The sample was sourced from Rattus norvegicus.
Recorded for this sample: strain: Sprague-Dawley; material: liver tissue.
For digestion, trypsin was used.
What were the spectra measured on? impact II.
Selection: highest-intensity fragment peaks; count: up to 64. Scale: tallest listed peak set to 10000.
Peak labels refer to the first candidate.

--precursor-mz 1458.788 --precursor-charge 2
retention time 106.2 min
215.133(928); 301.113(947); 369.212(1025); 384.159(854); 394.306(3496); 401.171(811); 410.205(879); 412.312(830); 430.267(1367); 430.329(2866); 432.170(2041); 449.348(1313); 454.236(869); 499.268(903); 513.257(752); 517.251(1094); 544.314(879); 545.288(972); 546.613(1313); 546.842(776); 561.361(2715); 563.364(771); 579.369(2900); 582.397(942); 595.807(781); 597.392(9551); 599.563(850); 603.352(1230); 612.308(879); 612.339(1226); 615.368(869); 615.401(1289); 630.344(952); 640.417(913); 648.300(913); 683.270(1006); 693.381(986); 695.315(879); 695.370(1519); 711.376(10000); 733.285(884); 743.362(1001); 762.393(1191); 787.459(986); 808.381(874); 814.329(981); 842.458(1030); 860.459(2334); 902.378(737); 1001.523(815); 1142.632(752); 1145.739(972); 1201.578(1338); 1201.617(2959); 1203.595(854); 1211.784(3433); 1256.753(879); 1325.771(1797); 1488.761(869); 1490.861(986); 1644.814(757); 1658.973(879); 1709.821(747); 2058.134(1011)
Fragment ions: b4-H2O at 301.113, b7-H2O at 612.339, b7 at 630.344, b8-H2O at 743.362, b9-H2O at 842.458, b9 at 860.459, b12 at 1201.617, b17-H2O at 1644.814, y16 at 1658.973
Possible sequences:
- SGSSVVLMVNNLGGLSFLELGIIADAAIR [60%]